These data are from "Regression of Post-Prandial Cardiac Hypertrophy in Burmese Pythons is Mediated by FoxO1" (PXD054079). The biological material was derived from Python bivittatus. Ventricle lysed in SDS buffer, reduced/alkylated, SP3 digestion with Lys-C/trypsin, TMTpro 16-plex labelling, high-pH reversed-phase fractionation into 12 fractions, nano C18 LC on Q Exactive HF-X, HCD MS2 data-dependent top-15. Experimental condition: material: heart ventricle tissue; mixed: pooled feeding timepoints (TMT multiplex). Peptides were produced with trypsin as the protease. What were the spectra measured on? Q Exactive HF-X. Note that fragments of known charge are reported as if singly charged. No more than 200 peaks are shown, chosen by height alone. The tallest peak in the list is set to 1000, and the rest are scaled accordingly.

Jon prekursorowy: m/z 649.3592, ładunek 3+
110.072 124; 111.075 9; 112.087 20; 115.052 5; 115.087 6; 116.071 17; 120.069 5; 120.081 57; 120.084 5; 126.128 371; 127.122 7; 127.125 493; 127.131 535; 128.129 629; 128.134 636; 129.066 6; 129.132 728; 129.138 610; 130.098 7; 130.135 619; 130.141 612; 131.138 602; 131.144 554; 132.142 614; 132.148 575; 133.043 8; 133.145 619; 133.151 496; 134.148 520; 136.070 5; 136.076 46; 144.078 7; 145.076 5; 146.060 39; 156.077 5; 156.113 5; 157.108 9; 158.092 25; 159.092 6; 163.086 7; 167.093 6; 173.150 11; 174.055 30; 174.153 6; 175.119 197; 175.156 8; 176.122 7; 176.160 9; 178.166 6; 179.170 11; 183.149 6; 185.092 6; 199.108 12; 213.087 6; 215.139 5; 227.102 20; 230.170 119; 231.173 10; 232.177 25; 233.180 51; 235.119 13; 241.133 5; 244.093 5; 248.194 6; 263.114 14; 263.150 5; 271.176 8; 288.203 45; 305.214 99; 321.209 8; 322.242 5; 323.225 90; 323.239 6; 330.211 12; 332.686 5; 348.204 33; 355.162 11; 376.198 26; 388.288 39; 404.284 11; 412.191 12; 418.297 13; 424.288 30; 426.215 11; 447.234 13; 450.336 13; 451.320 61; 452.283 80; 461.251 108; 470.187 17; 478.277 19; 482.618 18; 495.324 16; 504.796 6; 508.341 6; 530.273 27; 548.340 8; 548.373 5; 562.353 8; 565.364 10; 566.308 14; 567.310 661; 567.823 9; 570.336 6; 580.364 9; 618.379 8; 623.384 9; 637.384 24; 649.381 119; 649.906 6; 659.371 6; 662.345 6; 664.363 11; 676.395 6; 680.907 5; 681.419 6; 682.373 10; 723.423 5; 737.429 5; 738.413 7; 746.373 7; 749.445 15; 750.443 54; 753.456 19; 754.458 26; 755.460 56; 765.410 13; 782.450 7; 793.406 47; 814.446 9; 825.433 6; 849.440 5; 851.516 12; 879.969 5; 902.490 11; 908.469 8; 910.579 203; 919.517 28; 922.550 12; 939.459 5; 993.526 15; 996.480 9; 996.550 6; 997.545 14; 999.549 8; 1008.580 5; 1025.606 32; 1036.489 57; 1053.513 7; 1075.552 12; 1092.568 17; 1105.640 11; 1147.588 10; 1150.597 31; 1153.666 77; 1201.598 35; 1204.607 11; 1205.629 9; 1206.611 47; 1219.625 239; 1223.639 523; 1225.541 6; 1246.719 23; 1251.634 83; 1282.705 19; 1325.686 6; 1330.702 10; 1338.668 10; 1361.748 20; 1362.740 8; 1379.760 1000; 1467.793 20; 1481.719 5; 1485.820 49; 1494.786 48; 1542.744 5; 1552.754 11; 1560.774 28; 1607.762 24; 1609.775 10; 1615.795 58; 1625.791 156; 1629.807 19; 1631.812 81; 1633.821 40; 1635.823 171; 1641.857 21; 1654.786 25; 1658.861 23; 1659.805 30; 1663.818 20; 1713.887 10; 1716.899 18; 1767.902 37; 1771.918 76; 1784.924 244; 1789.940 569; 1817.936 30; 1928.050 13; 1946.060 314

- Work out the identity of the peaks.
  imm R-NH3 (112.087), imm F (120.081), tag reporter (126.128), tag reporter (127.122), tag reporter (127.125), tag reporter (127.131), tag reporter (128.129), tag reporter (128.134), tag reporter (129.132), tag reporter (129.138), tag reporter (130.135), tag reporter (130.141), tag reporter (131.138), tag reporter (131.144), tag reporter (132.142), tag reporter (132.148), tag reporter (133.145), tag reporter (133.151), tag reporter (134.148), y1-H2O (157.108), y1-NH3 (158.092), imm W (159.092), y1 (175.119), y1 M+1 (176.122), y2-NH3 (271.176), y2 (288.203), intact tag (305.214), internal PEQ (355.162), a1 (424.288), b1 (452.283), y3-NH3 (461.251), internal DPEQ (470.187), y3 (478.277), y5-NH3²⁺ (504.796), b2 (567.310), b3 (664.363), internal QDK(+304.21) (676.395), internal DK(+304.21)W(+3.99) (738.413), a4 (765.410), b4 (793.406), internal PEQDK(+304.21) (902.490), y4 (910.579), y5-NH3 (1008.580), y5 (1025.606), b6 (1036.489), internal PEQDK(+304.21)W(+3.99) (1092.568), y6 (1153.666), y7 (1282.705), y8-H2O (1361.748), y8-H2O M+1 (1362.740), y8 (1379.760), y9 (1494.786), b8 (1658.861), parent (1946.060)

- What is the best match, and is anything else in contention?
  (+304.21)-FDPEQDK(+304.21)W(+3.99)IR
How sure: high
Alternatives: none found

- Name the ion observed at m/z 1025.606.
  m/z 1025.606 is assigned as y5, that is, the last 5 residues (DKWIR), charge 1+.